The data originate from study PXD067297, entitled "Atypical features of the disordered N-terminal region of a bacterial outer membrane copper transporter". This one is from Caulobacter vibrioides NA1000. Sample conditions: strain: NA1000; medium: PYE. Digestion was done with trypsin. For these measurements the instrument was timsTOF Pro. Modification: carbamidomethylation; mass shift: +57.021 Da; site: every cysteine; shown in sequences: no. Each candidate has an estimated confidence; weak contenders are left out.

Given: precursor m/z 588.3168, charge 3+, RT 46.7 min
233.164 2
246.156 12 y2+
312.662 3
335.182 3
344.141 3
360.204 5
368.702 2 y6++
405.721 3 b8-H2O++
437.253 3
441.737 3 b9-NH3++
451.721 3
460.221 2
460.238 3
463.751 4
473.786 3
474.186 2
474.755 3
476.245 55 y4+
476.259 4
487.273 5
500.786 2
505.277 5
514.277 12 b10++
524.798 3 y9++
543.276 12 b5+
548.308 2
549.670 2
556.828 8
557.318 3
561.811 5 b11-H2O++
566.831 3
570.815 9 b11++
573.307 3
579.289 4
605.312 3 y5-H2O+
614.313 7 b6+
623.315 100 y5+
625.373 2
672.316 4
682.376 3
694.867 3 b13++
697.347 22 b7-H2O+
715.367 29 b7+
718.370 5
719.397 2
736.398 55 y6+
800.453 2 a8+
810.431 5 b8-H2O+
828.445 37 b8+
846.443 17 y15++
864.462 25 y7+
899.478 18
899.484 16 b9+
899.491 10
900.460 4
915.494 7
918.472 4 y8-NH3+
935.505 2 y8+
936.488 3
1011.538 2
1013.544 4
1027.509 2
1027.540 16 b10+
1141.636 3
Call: AKLDDATLAQLFTEAR, high
PTMs: none
Monoisotopic mass: 1761.9261 Da
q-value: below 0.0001
Source protein: Putative NADH dehydrogenase/NAD(P)H nitroreductase CCNA_00059 (CCNA_00059, B8GXF0)
Protein positions: 2-17
Measured neutral mass: 1761.929 Da